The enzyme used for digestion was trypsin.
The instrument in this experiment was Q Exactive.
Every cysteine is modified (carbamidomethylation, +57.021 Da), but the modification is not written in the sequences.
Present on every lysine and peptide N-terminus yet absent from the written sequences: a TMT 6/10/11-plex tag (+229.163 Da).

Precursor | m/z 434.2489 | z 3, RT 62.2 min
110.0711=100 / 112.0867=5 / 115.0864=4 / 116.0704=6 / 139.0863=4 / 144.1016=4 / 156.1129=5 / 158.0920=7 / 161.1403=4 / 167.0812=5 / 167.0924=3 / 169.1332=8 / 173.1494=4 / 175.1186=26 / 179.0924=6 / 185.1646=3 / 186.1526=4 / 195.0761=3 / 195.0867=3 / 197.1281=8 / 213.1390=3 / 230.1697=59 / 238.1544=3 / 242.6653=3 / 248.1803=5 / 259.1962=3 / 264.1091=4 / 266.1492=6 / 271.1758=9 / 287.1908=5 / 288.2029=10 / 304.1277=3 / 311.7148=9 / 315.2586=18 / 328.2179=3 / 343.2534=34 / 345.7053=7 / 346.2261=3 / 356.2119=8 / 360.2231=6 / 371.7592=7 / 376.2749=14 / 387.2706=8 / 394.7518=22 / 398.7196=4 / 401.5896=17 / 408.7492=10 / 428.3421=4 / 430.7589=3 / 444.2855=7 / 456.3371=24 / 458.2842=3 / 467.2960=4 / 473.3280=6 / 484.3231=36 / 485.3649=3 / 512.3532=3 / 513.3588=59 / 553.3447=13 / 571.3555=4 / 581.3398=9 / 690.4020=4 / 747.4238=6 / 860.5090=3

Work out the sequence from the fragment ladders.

At charge 3+, a precursor m/z of 434.2489 gives a neutral mass of 1299.725 Da.

Stepping through the y ions from the C-terminus, beginning from water plus a proton (19.018):
y1 175.1186: +156.1008 = R
y2 288.2029: +113.0843 = L/I
y3 387.2706: +99.0677 = V
y4 484.3231: +97.0525 = P
Step from the final y ion to the whole peptide (MH+): 816.41 = a stretch that the mass alone does not identify

Stepping through the b ions from the N-terminus, beginning from a proton (1.007):
b1 343.2534: +342.2461 = L/I with the terminal +229.16
b2 456.3371: +113.0837 = L/I
b3 513.3588: +57.0217 = G

Given the precursor mass, the b ion at 513.3588 and the y ion at 484.3231 break bonds that are 304.06 apart: a stretch that the mass alone does not identify

Partial sequence: LLG[gap 304.06]PVLR. I and L are not distinguished.

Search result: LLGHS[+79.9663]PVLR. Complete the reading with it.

HS[+79.9663] accounts for the 304.06 gap (calc. 304.057).
The whole peptide comes to 1299.727 Da, against 1299.725 measured.

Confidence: 0.99
Labelled peaks: Imm-H (110.0711); b3 (513.3588); tag ion (230.1697); y4 (484.3231); b1 (343.2534); y1 (175.1186); b2 (456.3371); a1 (315.2586); p-H3PO4^3 (401.5896); y5-H3PO4 (553.3447); b6-H3PO4^2 (408.7492); y2 (288.2029); y2-NH3 (271.1758); int. PV-CO (169.1332); int. PV (197.1281); y3 (387.2706); y1-NH3 (158.0920); y6-H3PO4^2 (345.7053); b5-H3PO4^2 (360.2231); y7-H3PO4 (747.4238); Imm-R-NH3 (112.0867); a2 (428.3421); y4-NH3 (467.2960); y6-H3PO4 (690.4020); int. GH (195.0867); y8-H3PO4 (860.5090); y4^2 (242.6653); int. GH-CO (167.0924); a3 (485.3649); y8-H3PO4^2 (430.7589); b7-H3PO4^2 (458.2842)